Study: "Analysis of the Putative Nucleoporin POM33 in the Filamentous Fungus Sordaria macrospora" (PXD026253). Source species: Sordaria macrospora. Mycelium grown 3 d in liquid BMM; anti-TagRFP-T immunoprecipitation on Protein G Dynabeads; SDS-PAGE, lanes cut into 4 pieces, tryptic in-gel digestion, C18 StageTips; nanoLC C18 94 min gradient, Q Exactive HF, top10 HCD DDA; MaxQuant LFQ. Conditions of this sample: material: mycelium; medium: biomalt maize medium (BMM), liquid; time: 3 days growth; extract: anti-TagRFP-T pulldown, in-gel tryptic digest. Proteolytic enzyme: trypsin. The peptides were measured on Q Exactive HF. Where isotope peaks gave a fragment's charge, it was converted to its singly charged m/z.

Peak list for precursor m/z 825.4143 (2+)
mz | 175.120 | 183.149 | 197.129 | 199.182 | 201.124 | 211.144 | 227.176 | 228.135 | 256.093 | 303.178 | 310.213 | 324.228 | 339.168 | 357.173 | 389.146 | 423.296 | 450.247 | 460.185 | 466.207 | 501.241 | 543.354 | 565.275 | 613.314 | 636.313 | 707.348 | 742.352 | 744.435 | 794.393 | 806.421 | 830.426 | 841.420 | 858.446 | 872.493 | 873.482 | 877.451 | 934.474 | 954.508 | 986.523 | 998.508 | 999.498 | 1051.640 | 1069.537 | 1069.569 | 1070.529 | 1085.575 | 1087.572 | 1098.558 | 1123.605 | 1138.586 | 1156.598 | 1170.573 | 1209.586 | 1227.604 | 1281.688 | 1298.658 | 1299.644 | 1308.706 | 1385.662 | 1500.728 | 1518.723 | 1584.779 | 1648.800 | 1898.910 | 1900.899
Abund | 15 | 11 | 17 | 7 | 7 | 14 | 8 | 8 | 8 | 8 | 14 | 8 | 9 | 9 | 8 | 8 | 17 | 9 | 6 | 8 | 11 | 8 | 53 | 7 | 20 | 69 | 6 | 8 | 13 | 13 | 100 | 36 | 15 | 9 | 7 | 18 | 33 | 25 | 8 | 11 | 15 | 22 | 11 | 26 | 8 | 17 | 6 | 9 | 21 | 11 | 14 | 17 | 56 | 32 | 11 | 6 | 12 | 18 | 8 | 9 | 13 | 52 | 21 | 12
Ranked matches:
1. VPILGTYQNTSAGTDI	0.85
2. something unlisted	0.15
PTMs: none; Monoisotopic mass: 1648.8308 Da; Intensity explained: 13%; Cleavages seen: 8 of 15; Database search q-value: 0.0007; From protein: Rho-GTPase-activating protein 8 (SMACR_06590, A0A8S9A0T3); Residues: 225-240; Species: Sordaria macrospora; Order not shown by the fragments: V1-P2, G5-Y7, S11-D15
Peak identities: 197.129 [b2], 310.213 [b3], 423.296 [b4], 744.435 [b7], 872.493 [b8], 986.523 [b9], 1087.572 [b10], 1518.723 [b15], 1069.569 [b10-H2O], 1156.598 [b11-H2O], 1500.728 [b15-H2O]